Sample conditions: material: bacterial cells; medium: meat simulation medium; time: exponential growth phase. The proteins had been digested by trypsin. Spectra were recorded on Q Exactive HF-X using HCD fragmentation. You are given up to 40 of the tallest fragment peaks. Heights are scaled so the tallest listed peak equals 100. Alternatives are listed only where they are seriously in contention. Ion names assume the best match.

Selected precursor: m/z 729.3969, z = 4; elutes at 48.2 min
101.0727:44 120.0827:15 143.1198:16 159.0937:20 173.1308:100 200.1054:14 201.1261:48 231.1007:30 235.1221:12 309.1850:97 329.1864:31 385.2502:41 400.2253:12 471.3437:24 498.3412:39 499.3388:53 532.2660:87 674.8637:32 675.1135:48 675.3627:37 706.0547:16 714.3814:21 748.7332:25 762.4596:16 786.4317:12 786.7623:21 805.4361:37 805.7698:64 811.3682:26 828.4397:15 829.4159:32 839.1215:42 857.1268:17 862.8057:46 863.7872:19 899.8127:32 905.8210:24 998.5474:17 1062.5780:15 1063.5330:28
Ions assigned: 714.3814 (y6+); 829.4159 (y7+); 1063.5330 (y9+); 532.2660 (y9++); 748.7332 (y20+++); 786.4317 (y21+++); 805.4361 (y22+++); 839.1215 (y23+++); 862.8057 (y24+++); 201.1261 (b2+); 329.1864 (b3+); 400.2253 (b4+); 173.1308 (a2+); 385.2502 (internal-VTAI); 101.0727 (imm(Q)); 786.7623 (y21+++ isotope); 805.7698 (y22+++ isotope)
ID: SLQATGLEVTAIRDVTPVPHN[Deamidated]GC[Carbamidomethyl]RPPK
Chance of being right: 85%
Chemical formula: C125H208N38O40S; Matched intensity: 52%; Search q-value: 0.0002; Species: Carnobacterium maltaromaticum; Order not fixed by the main ion series: S1-L2, E8-V18, P19-H20, G22-K27